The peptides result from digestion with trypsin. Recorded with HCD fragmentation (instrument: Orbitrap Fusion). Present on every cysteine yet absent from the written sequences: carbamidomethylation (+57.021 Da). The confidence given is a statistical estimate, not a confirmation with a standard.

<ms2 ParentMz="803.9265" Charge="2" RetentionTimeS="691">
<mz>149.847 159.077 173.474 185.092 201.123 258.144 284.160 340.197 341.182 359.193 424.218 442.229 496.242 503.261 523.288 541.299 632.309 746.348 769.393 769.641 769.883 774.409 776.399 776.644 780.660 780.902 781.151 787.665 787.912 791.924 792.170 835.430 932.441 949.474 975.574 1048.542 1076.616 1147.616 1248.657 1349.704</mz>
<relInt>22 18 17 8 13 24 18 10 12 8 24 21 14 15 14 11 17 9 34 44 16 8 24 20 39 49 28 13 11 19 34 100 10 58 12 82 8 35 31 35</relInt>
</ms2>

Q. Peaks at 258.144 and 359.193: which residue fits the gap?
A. A residue mass of 101.048, that of threonine (T), matches the observed gap of 101.049.

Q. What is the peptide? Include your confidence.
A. SAVTTVVNPK(+114.04)YEGK [secure]

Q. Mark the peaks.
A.
159.077	b2
201.123	VT internal
258.144	b3
340.197	PK(+114.04) internal
341.182	b4-H2O
359.193	b4
442.229	b5-H2O
496.242	y4
503.261	PK(+114.04)Y internal
541.299	b6-H2O
835.430	y6
932.441	y7-NH3
949.474	y7
1048.542	y8
1147.616	y9
1248.657	y10
1349.704	y11